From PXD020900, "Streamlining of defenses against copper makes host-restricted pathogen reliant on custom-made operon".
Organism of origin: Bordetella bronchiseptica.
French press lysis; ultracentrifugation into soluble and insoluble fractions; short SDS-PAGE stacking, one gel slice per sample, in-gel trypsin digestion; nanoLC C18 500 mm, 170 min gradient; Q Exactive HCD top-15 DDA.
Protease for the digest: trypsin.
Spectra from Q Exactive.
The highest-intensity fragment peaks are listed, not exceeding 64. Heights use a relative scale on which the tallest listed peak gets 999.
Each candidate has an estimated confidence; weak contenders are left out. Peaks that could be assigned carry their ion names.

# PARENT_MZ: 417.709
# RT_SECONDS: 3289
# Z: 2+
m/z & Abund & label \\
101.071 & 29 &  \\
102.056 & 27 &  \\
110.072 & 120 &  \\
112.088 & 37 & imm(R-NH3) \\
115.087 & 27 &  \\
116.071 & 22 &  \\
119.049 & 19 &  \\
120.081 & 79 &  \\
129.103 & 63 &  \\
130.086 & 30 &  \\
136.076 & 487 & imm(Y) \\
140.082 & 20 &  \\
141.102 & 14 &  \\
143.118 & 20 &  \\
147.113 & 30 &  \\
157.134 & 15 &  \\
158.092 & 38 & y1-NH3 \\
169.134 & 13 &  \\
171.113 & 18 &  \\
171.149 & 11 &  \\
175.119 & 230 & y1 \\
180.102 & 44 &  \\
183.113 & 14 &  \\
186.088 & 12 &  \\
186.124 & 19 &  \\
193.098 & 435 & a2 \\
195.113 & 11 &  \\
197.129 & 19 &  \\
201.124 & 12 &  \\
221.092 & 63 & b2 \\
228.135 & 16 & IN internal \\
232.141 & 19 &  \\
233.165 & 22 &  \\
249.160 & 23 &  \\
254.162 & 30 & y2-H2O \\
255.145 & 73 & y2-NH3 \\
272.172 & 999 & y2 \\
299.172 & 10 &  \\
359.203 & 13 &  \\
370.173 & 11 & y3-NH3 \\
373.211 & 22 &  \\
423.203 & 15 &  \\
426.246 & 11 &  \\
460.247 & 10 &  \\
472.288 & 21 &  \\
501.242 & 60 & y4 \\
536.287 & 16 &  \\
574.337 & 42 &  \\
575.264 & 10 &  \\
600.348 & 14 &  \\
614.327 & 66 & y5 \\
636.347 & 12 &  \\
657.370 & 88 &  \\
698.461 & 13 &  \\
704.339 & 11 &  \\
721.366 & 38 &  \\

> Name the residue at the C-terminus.
The residue is arginine (R).

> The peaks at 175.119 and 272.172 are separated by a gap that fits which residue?
Subtraction gives 97.053, which matches the residue mass of proline (P) (97.053).

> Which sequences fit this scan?
* GYINDPR | secure

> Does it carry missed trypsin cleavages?
No missed sites.

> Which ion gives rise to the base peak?
At m/z 272.172 the ion is y2, which denotes the last 2 residues (PR), charge 1+.

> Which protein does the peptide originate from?
Phospho-2-dehydro-3-deoxyheptonate aldolase (L490_2226, A0ABR4RFE9), residues 126 to 132.